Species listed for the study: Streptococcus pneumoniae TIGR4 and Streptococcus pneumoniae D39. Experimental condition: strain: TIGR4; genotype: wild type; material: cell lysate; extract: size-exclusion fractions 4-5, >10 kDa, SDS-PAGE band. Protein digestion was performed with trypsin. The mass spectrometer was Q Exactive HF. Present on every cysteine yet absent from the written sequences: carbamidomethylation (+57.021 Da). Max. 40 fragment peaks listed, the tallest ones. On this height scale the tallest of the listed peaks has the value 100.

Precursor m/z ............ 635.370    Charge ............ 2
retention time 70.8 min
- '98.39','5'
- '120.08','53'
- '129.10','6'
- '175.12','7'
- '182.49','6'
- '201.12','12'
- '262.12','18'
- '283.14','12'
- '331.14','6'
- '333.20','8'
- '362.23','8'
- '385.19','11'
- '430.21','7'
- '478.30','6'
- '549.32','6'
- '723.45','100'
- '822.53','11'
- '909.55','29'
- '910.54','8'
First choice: GGFVSVPPVIAAR
ID confidence: 90%
Other possibilities: none
Modifications: none | Elemental formula: C59H96N16O15 | Intensity explained: 70% | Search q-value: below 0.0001 | Protein match: UDP-N-acetylglucosamine--N-acetylmuramyl-(pentapeptide) pyrophosphoryl-undecaprenol N-acetylglucosamine transferase (murG, Q04LK0) | Residues: 101-113 | Species: Streptococcus pneumoniae
Fragment annotation: y1 (175.12), y7 (723.45), y7^2 (362.23), y9 (909.55), b3 (262.12), b5-H2O (430.21), imm(F) (120.08)